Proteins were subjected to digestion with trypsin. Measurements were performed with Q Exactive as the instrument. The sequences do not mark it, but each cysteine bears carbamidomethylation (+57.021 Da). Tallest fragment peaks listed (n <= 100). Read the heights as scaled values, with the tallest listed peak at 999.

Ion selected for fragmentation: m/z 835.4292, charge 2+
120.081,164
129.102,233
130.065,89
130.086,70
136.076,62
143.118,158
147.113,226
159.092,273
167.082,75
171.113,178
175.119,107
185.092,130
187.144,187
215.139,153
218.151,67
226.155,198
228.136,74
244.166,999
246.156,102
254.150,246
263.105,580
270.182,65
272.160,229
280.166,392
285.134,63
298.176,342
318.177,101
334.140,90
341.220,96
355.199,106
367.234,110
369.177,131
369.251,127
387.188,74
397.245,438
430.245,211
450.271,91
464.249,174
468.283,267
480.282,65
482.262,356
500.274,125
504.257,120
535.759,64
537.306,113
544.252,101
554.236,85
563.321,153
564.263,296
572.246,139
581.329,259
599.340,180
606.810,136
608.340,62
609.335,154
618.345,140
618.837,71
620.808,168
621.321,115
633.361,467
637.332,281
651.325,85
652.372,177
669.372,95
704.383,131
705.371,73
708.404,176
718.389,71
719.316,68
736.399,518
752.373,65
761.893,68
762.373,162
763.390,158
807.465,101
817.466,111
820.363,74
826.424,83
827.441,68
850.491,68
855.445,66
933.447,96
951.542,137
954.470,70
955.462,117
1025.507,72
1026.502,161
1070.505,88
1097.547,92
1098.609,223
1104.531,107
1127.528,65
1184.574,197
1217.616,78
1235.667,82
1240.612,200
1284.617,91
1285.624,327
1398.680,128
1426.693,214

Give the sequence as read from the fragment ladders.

The 2+ precursor at m/z 835.4292 corresponds to a neutral mass of 1668.844 Da.

Starting from water plus a proton (19.018), the y series reads from the C-terminus:
y1 147.113: +128.095 = K
y2 244.166: +97.053 = P
y3 430.245: +186.079 = W
y ion 850.491: +420.246 = a stretch of undetermined residues
y ion 951.542: +101.051 = T
y ion 1098.609: +147.067 = F
y ion 1235.667: +137.058 = H
Subtract the last y ion from the whole peptide (MH+): 434.18 = a stretch of undetermined residues

b series, N-terminal end first, starting from the mass of a proton (1.007):
b2 263.105: +262.098 = maybe D + F, or M + M; order not shown
b3 334.140: +71.035 = A
b5 572.246: +238.106 = maybe H + T; order not shown
b6 719.316: +147.070 = F
b7 820.363: +101.047 = T
b8 933.447: +113.084 = L/I
b9 1070.505: +137.058 = H
b10 1127.528: +57.023 = G
b11 1240.612: +113.084 = L/I
b12 1426.693: +186.081 = W
From the final b ion to the full peptide (MH+, water subtracted): 225.15 = maybe K + P; order not shown

Between the cleavages of b 334.140 and y 1235.667, by the precursor mass: 101.05 = T

From these steps alone: [262.098]ATHFTLHGLWPK. Each L may be isoleucine.

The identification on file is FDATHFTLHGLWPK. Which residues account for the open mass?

FD weighs 262.095, for the gap of 262.098.
Calculated mass 1668.841 Da; observed 1668.844 Da.

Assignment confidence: high
Marked peaks: [(244.17, "y2"), (263.11, "b2"), (564.26, "b10++"), (159.09, "imm. W"), (129.10, "y1-H2O"), (147.11, "y1"), (1098.61, "y9"), (1426.69, "b12"), (430.25, "y3"), (1240.61, "b11"), (226.16, "y2-H2O"), (620.81, "b11++"), (120.08, "imm. F"), (762.37, "b13++"), (609.34, "y10-H2O++"), (618.35, "y10++"), (572.25, "b5"), (951.54, "y8"), (704.38, "y12++"), (544.25, "a5"), (933.45, "b8"), (334.14, "b3"), (1070.51, "b9"), (554.24, "b5-H2O"), (826.42, "prec-H2O++"), (1235.67, "y10"), (820.36, "b7"), (130.09, "y1-NH3"), (761.89, "y13++"), (719.32, "b6"), (850.49, "y7"), (1127.53, "b10"), (535.76, "b9++")]